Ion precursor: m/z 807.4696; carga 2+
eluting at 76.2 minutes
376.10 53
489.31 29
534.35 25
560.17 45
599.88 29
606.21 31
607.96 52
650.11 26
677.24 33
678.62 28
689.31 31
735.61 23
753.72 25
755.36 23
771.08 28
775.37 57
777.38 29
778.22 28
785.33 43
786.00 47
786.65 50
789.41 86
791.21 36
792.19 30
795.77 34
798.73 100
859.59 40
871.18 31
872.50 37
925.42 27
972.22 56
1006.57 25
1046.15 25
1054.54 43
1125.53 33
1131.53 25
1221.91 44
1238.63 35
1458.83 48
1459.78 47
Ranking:
* [TMT6plex]-YNTFK[Acetyl]EALK[TMT6plex]	99%
Modified residues: a TMT 6/10/11-plex tag on the N-terminus, acetylation on K5 and a TMT 6/10/11-plex tag on K9
Chemical formula: C70[13C]8H122N14[15N]2O20
Precursor error: +1.0 ppm
Matched intensity: 34%
Backbone bonds with an ion: 7 of 8
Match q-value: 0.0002
Observed mass: 1612.925 Da
Peak labels: 376.10 -> y1, 489.31 -> y2 or b2-H2O, 560.17 -> y3, 689.31 -> y4, 755.36 -> b4, 798.73 -> precursor-H2O++, 859.59 -> y5, 925.42 -> b5, 1006.57 -> y6, 1054.54 -> b6, 1125.53 -> b7, 1221.91 -> y8, 1238.63 -> b8

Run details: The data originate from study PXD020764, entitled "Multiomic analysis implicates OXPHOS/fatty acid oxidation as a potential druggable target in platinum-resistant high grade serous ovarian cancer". The material is from Homo sapiens. Recorded for this sample: material: cells; health: high grade serous ovarian cancer; extract: acetyl-lysine peptide enrichment (acetylome); multiplexed conditions: cell line pairs (platinum-sensitive and resistant), carboplatin 8 h, 24 h or vehicle, plus bridge channel. Protease: trypsin. Measured on Orbitrap Fusion (CID). Expect fragment mass errors of up to 0.5 m/z.